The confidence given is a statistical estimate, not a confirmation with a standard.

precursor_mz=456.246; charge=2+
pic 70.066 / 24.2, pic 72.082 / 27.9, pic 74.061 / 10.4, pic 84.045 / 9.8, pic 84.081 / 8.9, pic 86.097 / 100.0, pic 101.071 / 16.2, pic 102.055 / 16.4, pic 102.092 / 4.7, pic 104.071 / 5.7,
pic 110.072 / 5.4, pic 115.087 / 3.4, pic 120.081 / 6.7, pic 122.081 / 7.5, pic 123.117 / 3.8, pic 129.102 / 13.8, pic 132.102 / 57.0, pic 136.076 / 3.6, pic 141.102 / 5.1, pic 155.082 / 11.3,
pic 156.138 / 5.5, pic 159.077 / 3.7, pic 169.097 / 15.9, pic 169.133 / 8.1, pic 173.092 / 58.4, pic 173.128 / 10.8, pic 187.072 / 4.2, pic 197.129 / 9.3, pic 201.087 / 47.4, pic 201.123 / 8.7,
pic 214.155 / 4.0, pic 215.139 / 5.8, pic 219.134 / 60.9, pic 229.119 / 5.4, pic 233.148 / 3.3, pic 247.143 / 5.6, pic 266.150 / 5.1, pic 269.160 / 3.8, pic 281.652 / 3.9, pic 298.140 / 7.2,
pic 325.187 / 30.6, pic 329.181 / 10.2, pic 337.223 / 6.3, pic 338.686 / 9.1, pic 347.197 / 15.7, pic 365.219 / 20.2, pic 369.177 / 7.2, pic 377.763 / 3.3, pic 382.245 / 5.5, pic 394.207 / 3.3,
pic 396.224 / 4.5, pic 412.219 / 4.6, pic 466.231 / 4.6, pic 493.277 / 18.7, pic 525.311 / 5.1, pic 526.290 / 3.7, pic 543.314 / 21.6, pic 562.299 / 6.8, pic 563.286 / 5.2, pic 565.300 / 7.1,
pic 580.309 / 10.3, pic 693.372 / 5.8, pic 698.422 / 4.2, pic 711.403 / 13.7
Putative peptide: AEPAPVQSL, very high, 99%
Theoretical neutral mass: 910.4760 Da; Bond coverage: 7 of 8; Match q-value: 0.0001; Observed mass: 910.477 Da
Interpreted peaks: immonium P at 70.07; immonium V at 72.08; immonium E-18 at 84.05; immonium L/I at 86.10; immonium Q at 101.07; immonium E at 102.06; y1 at 132.10; internal PA-28 at 141.10; internal PA at 169.10; internal PV-28 at 169.13; a2 at 173.09; internal PV at 197.13; b2 at 201.09; y2-18 at 201.12; y2 at 219.13; internal PAP at 266.15; b3 at 298.14; internal PVQ at 325.19; y3-18 at 329.18; y3 at 347.20; internal PAPV at 365.22; b4 at 369.18; internal APVQ at 396.22; internal PVQS at 412.22; b5 at 466.23; internal PAPVQ at 493.28; y5-17 at 526.29; y5 at 543.31; b6 at 565.30; internal PAPVQS at 580.31; y7 at 711.40

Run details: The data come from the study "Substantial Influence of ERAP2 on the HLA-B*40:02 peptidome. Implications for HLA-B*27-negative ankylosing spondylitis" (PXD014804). organism=Homo sapiens. Sample details: strain: HMy2.C1R transfected with HLA-B*40:02; material: B lymphoblastoid cells; extract: HLA class I-bound peptides (W6/32 immunoaffinity, acid elution). Digestion enzyme: none used. The fragmentation method was HCD, and the measurements were made on Q Exactive.